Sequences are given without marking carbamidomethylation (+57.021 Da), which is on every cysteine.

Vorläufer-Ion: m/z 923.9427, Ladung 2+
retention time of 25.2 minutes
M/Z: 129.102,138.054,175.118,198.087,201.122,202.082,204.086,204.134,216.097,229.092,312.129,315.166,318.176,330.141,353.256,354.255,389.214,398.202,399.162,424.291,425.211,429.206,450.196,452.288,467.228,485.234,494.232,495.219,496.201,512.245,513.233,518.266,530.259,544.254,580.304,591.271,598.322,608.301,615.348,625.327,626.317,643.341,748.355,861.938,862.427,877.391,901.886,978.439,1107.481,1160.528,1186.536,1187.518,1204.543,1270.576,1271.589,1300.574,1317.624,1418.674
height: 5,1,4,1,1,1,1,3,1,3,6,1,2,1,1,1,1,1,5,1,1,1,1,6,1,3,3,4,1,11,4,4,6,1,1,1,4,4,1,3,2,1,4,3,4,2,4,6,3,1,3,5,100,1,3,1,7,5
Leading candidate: LSNNTIPETETEQNTR [very high, 99%]
Chemical formula: C74H123N23O32; Calculated monoisotopic mass: 1845.8704 Da; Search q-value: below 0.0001; Observed mass: 1845.871 Da
Fragment annotation: y1+ (175.118); int. NT-H2O (198.087); b2+ (201.122); int. SN (202.082); int. NT (216.097); int. NN (229.092); int. NNT-H2O (312.129); b3+ (315.166); int. NNT (330.141); b4+ (429.206); b5-H2O+ (512.245); b5-NH3+ (513.233); y4+ (518.266); b5+ (530.259); a6+ (615.348); b6-H2O+ (625.327); b6-NH3+ (626.317); b6+ (643.341); y6+ (748.355); y7+ (877.391); y8+ (978.439); y9+ (1107.481); y10-H2O+ (1186.536); y10-NH3+ (1187.518); y10+ (1204.543); y11+ (1317.624); y12+ (1418.674)

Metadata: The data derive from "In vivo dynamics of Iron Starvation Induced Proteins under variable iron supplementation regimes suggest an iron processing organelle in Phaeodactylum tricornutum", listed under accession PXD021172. This sample is of Phaeodactylum tricornutum origin. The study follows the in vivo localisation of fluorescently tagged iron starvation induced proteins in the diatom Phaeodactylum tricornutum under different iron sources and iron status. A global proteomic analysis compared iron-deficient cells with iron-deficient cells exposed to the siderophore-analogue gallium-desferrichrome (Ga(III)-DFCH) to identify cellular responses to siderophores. Sample details: material: cells. Proteins were subjected to digestion with trypsin. Instrument | Q Exactive Plus.